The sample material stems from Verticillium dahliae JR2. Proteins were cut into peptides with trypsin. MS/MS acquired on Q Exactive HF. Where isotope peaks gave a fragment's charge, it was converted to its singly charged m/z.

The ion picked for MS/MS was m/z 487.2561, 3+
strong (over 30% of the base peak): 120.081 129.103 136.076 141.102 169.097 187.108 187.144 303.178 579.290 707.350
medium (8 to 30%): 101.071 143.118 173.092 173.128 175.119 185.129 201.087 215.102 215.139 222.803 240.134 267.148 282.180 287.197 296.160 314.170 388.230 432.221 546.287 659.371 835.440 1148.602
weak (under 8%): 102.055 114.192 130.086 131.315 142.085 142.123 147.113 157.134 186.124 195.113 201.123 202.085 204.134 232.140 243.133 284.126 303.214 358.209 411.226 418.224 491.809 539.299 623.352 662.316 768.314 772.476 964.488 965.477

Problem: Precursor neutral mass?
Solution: Multiplying (m/z − 1.00728) by 3 gives a neutral mass of 1458.746 Da.

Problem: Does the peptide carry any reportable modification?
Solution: The answer is no.

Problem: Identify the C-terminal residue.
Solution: Residue: arginine (R).

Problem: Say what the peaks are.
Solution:
ion	m/z
y1+	175.119
y2+	232.140
y3+	303.178
y4+	432.221
y5+	579.290
y6+	707.350
y7+	835.440
y7++	418.224
y8+	964.488
y10+	1148.602
b2+	215.102
a2+	187.108
internal PAL	282.180
internal DPA	284.126
internal ALE-H2O	296.160
internal ALE	314.170
internal PALE	411.226
Q immonium	101.071
E immonium	102.055
F immonium	120.081

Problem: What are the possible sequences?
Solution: VDPALEKQFEAGR
Match confidence: confident, 99%

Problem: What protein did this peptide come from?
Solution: 40S ribosomal protein S8 (VDGE_07517, A0A444RKI7), residues 197 to 209 (not unique: other genes encoding it, 1).